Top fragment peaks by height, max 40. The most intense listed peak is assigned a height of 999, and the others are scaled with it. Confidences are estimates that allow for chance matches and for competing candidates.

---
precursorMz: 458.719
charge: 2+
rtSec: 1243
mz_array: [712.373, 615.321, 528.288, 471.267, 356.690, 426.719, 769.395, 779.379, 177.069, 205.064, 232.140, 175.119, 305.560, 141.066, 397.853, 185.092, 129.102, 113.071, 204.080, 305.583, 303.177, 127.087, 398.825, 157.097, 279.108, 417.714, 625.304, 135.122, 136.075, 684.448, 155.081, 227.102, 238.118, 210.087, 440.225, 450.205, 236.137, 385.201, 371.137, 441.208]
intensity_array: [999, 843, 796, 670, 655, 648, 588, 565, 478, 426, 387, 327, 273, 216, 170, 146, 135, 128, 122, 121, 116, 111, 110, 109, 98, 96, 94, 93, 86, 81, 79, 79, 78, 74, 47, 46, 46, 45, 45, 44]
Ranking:
- M(ox)GPSGPAGAR 0.99
Mods: oxidation on M1
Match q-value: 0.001
Measured neutral mass: 915.423 Da
Peptide ends: one end was not made by the enzyme
Order not fixed by the main ion series: P6-A7, G8-A9
Ion assignments:
175.119: y1 +R
303.177: y3 +GA
471.267: y5 +PA
236.137: y5^2
528.288: y6 +G
615.321: y7 +S
712.373: y8 +P
356.690: y8^2
769.395: y9 +G
385.201: y9^2
205.064: b2 +M(ox)G
141.066: b2-64
238.118: b3-64
371.137: b4-18
177.069: a2
426.719: precursor-64^2
450.205: precursor-17^2
127.087: int GP-28
155.081: int GP
157.097: int PS-28
185.092: int PS

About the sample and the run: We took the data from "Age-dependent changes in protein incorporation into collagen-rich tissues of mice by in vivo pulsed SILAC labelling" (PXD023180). Sample source (organism): Mus musculus. Sample details: treatment: pulsed SILAC heavy lysine diet. The sample was digested using trypsin. Ions fragmented via HCD.